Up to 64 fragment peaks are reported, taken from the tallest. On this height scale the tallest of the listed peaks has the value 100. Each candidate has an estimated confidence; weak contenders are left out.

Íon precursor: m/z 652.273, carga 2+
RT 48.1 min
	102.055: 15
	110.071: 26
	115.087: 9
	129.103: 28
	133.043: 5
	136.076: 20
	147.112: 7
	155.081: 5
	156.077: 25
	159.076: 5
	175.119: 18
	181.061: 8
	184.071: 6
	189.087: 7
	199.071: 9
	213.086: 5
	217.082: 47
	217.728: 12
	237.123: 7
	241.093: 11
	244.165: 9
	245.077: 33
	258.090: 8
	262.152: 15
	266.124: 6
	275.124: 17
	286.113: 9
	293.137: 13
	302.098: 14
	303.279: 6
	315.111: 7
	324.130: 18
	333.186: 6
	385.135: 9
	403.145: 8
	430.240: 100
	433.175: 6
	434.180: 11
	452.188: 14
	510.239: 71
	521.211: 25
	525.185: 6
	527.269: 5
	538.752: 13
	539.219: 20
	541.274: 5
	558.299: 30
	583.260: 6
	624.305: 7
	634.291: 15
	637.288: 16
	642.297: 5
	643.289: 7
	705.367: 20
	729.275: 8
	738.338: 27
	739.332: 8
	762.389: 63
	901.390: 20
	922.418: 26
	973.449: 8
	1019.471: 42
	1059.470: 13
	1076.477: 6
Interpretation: DEGTYTC(cam)ALHH
Match confidence: 0.99
Molecular formula: C54H78N16O20S; Explained intensity: 29%; Protein: Thy-1 membrane glycoprotein (THY1, P04216); Organism: Homo sapiens; Measured neutral mass: 1302.531 Da; Residues the ladder does not order: D1-E2, C7-L9
Fragment matches:
  217.082 a2
  245.077 b2
  738.338 y6
  110.071 imm. H
  156.077 y1
  136.076 imm. Y
  901.390 y7
  275.124 y2-H2O
  637.288 y5
  102.055 imm. E
  302.098 b3
  1059.470 y9
  293.137 y2
  385.135 b4-H2O
  403.145 b4
  133.043 imm. C(cam)

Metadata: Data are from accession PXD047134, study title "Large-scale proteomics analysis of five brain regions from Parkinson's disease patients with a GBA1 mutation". Sample origin: Homo sapiens. Sample conditions: material: brain tissue; clinical group: idiopathic Parkinson's disease. Enzyme used for proteolysis: trypsin. Acquired on Q Exactive HF with HCD.